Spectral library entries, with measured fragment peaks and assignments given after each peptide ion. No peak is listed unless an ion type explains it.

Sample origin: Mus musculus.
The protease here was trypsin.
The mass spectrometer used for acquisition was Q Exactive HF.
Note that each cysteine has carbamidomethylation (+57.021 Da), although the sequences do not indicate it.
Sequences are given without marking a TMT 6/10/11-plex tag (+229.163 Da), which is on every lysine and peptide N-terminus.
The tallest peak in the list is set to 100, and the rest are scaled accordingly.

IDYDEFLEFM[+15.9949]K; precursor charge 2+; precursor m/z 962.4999
```
102.0557 (6) = E immonium,
120.0812 (31) = F immonium,
136.0760 (15) = Y immonium,
230.1705 (100) = cleaved tag,
315.2595 (13) = a1+,
343.2545 (17) = b1+,
376.2763 (49) = y1+,
458.2822 (21) = b2+,
459.3148 (5) = y2-CH4SO+,
606.3820 (6) = y3-CH4SO+,
736.3723 (16) = b4+,
865.4104 (6) = b5+,
984.4870 (5) = a6+,
1012.4807 (6) = b6+,
1254.6083 (6) = b8+
```
Confidence: 0.99

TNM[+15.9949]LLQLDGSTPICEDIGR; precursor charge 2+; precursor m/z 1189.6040
```
112.0875 (7) = R-NH3 immonium,
158.0930 (9) = y1-NH3+,
175.1193 (41) = y1+,
183.1496 (9) = int PI-CO,
211.1447 (6) = int PI,
215.1145 (10) = y2-NH3+,
230.1706 (87) = cleaved tag,
232.1409 (13) = y2+,
262.0864 (6) = int NM[+15.9949],
303.2234 (15) = a1+,
331.2182 (26) = b1+,
345.2248 (100) = y3+,
371.1750 (7) = int PIC,
405.1079 (18) = int CED,
417.2666 (21) = a2+,
427.2511 (5) = b2-H2O+,
445.2617 (39) = b2+,
460.2520 (15) = y4+,
528.2991 (43) = b3-CH4SO+,
589.2967 (6) = y5+,
592.2972 (12) = b3+,
615.2462 (18) = int PICED,
641.3832 (43) = b4-CH4SO+,
677.3859 (7) = a4+,
705.3804 (11) = b4+,
749.3256 (7) = y6+,
754.4680 (34) = b5-CH4SO+,
818.4669 (7) = b5+,
882.5264 (26) = b6-CH4SO+,
942.4360 (6) = y8-NH3+,
946.5260 (6) = b6+,
959.4616 (23) = y8+,
995.6113 (9) = b7-CH4SO+,
1110.6392 (19) = b8-CH4SO+,
1157.6051 (8) = b8-NH3+,
1204.5647 (60) = y11+,
1319.5852 (11) = y12+,
1432.6713 (8) = y13+,
1560.7355 (6) = y14+
```
Confidence: 0.99